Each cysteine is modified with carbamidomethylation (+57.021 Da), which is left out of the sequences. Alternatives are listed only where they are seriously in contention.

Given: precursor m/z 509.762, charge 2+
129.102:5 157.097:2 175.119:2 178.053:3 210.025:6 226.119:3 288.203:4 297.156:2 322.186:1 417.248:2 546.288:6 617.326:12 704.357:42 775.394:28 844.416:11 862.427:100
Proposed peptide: [Carbamyl]-ISASAEELR
Confidence: probable
Modified residues: carbamylation on the N-terminus; Chemical formula: C41H71N13O17; Calculated mass: 1017.5091 Da; Explained intensity: 91%; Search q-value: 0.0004; From protein: Apolipoprotein A-IV (APOA4, P06727); Position in protein: 256-264
Peak identities: 862.43 y8; 704.36 y6; 775.39 y7; 617.33 y5; 546.29 y4; 129.10 a1; 288.20 y2; 226.12 b2-H2O; 157.10 b1; 175.12 y1; 417.25 y3; 297.16 b3-H2O

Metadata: Species sampled: Homo sapiens. Sample conditions: clinical group: ovarian cancer metastasis; extract: ECM enrichment, urea solubilization, trypsin digest. Protein cleavage by trypsin. Instrument = Q Exactive.